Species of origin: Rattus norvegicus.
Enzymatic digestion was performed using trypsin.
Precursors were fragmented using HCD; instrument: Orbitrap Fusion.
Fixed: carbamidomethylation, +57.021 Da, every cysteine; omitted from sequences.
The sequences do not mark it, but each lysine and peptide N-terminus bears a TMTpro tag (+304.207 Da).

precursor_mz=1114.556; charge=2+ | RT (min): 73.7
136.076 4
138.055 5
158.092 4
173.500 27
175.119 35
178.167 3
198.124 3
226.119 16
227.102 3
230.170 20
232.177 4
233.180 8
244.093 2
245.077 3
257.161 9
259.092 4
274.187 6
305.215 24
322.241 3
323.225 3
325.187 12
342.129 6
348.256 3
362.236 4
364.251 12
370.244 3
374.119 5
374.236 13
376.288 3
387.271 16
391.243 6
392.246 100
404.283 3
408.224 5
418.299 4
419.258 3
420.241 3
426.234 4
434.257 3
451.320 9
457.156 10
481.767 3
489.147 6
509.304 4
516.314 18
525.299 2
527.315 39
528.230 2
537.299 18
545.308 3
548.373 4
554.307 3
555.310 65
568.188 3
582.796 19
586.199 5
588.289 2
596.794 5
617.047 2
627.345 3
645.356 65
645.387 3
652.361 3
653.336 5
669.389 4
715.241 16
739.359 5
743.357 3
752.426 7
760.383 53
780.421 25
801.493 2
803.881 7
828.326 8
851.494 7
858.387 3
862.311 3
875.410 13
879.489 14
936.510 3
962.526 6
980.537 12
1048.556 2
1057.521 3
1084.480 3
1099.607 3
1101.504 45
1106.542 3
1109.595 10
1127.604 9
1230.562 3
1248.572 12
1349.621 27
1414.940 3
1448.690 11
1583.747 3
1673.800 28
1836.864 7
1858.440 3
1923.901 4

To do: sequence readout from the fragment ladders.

Taking the precursor at m/z 1114.556 with its charge of 2+, we get a neutral mass of 2227.097 Da.

y series from the C-terminal end, starting value H2O + H+ (19.018):
y1 175.119: +156.101 = R
y2 274.187: +99.068 = V
y3 387.271: +113.084 = L/I
y4 516.314: +129.043 = E
y5 645.356: +129.042 = E
y6 760.383: +115.027 = D
y7 875.410: +115.027 = D
y9 1101.504: +226.094 = a mass that would fit E + P
y10 1248.572: +147.068 = F
y11 1349.621: +101.049 = T
y12 1448.690: +99.069 = V
y14 1673.800: +225.110 = a mass that would fit P + Q
y15 1836.864: +163.064 = Y
MH+ exceeds the last y ion by 391.24, corresponding to S with the terminal +304.21

Beginning at a proton (1.007), read the b ions from the N-terminus:
b1 392.246: +391.239 = S with the terminal +304.21
b2 555.310: +163.064 = Y
b3 652.361: +97.051 = P
b4 780.421: +128.060 = Q
b5 879.489: +99.068 = V
b6 980.537: +101.048 = T
b7 1127.604: +147.067 = F
b ion 1583.747: +456.143 = a gap, left open

Result: SYPQVTF[226.094]DDEELVR, incomplete where a mass is shown. L = Leu or Ile.

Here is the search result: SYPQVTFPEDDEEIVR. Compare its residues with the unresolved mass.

PE weighs 226.095, for the gap of 226.094.
Total: 2227.097 Da calculated, 2227.097 Da from the precursor.

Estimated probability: 0.99
Peaks accounted for:
imm Y 136.08
y1-NH3 158.09
y1 175.12
internal-PQ-CO 198.12
internal-PQ 226.12
internal-PE 227.10
internal-ED 245.08
y2-NH3 257.16
internal-EE 259.09
y2 274.19
intact tag 305.22
internal-PQV 325.19
internal-PED 342.13
a1 364.25
y3-NH3 370.24
internal-DEE 374.12
y3 387.27
b1 392.25
internal-PQVT 426.23
internal-PEDD 457.16
internal-EDDE 489.15
y4 516.31
a2 527.32
b2-H2O 537.30
b2 555.31
internal-PEDDE 586.20
y5-H2O 627.35
y5 645.36
b3 652.36
internal-PEDDEE 715.24
y6-NH3 743.36
a4 752.43
y6 760.38
b4 780.42
a5 851.49
y7-NH3 858.39
y7 875.41
b5 879.49
b6-H2O 962.53
b6 980.54
y9-NH3 1084.48
a7 1099.61
y9 1101.50
b7-H2O 1109.60
b7 1127.60
y10-H2O 1230.56
y10 1248.57
y11 1349.62
y12 1448.69
b11 1583.75
y14 1673.80
y15 1836.86